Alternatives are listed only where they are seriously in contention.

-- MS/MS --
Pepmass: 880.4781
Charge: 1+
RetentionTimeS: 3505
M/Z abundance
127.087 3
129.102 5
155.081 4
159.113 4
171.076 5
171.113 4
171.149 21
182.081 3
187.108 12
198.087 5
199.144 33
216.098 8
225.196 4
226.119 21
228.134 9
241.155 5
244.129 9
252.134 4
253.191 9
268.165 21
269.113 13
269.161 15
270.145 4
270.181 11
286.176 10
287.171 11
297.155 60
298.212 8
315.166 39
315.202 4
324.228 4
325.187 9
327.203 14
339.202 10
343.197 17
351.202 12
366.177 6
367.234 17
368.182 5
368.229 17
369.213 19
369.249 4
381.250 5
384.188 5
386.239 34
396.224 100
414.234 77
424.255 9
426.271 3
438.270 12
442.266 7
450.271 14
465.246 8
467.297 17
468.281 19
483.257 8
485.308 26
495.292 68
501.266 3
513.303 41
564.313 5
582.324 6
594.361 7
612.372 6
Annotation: 159.113 (internal-SV-CO), 171.113 (internal-VA), 171.149 (a2+), 182.081 (y1+), 187.108 (internal-SV), 198.087 (internal-AGS-H2O), 199.144 (b2+), 216.098 (internal-AGS), 226.119 (internal-GSV-H2O), 228.134 (internal-VAG), 244.129 (internal-GSV), 268.165 (internal-SVV-H2O), 269.113 (y2+), 270.181 (b3+), 286.176 (internal-SVV), 315.166 (internal-VAGS), 327.203 (b4+), 343.197 (internal-GSVV), 368.182 (y3+), 386.239 (a5+), 396.224 (b5-H2O+), 414.234 (b5+), 485.308 (a6+), 495.292 (b6-H2O+), 513.303 (b6+), 594.361 (b7-H2O+), 612.372 (b7+)
Ranking: {"VVAGSVVSY": 0.99}
Modified residues: none
Monoisotopic mass: 879.4702 Da
Mass error: +0.7 ppm
From protein: Transmembrane protein 141 (TMEM141, Q96I45)
Protein positions: 68-76
Organism: Homo sapiens
Measured neutral mass: 879.471 Da
Order not shown by the fragments: none

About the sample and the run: The biological source of the sample is Homo sapiens. Sample details: extract: HLA-I bound peptides (immunoprecipitation). The experiment did not involve protease digestion of the sample. Note that the data were acquired on Orbitrap Fusion Lumos with HCD fragmentation.